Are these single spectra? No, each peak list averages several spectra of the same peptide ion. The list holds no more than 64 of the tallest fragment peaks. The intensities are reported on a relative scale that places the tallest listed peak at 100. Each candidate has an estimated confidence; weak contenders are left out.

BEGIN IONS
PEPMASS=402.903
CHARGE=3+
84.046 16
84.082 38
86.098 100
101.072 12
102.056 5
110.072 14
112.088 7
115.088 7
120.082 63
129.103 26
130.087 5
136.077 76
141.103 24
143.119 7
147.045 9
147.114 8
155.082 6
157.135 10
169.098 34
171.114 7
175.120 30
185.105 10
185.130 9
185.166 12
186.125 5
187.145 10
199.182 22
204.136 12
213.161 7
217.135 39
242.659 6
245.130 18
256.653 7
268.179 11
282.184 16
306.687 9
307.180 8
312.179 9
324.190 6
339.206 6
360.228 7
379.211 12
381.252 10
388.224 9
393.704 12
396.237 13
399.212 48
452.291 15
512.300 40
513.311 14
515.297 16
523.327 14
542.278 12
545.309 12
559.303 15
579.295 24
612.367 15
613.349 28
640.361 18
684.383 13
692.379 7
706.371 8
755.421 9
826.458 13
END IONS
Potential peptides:
1) PAIVAAATLSHR [99%]
Molecular formula: C53H91N17O15
Calculated mass: 1205.6881 Da
Matched intensity: 41%
Protein: Chaperone protein ClpB (clpB, P63284)
Taxon: Escherichia coli
Ion assignments:
175.120  y1+
312.179  y2+
399.212  y3+
512.300  y4+
256.653  y4++
613.349  y5+
307.180  y5++
684.383  y6+
755.421  y7+
826.458  y8+
169.098  b2+
282.184  b3+
381.252  b4+
452.291  b5+
523.327  b6+
141.103  a2+
86.098  Imm-L/I
110.072  Imm-H
112.088  Imm-R-NH3
513.311  y4+ iso1

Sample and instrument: Sampled organism(s): Escherichia coli. How were the ions fragmented? By HCD.